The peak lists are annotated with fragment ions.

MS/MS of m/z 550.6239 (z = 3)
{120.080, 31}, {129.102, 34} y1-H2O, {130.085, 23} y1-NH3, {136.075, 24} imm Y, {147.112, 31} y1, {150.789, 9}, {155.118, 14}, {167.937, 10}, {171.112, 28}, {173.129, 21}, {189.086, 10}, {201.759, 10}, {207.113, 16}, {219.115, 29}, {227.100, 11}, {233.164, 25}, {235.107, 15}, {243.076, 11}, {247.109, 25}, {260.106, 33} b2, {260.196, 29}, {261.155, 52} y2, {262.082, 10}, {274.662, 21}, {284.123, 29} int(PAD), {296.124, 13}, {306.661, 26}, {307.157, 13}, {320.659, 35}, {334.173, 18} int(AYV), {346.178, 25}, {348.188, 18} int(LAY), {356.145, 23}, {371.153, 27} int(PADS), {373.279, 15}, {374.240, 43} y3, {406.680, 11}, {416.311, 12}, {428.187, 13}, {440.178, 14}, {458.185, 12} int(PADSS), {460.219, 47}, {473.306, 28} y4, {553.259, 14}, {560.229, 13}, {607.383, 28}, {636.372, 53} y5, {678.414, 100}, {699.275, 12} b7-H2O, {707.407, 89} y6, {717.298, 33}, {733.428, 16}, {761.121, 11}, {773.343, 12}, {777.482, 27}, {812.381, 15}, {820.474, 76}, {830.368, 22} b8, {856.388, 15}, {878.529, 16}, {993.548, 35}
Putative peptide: VC(+57.02)PADSSLLAYVLNK (0.99)
Modified residues: carbamidomethylation on C2; Theoretical neutral mass: 1648.8494 Da; Bonds covered: 8 of 14; Observed mass: 1648.850 Da; Order not fixed by the main ion series: V1-C2, P3-L8

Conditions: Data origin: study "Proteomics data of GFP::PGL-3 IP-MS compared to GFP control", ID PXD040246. Species of origin: Caenorhabditis elegans. Immunoprecipitation-mass spectrometry was used to identify protein components of PGL granules in heat-stressed Caenorhabditis elegans embryos. GFP::PGL-3 was pulled down with GFP-Trap beads from extracts of embryos grown at 26 °C and compared with a GFP-only control pull-down. Experimental condition: material: embryos; treatment: heat stress (26 °C); extract: GFP-Trap immunoprecipitation. enzyme=trypsin. Instrument: Orbitrap Exploris 480; fragmentation: HCD.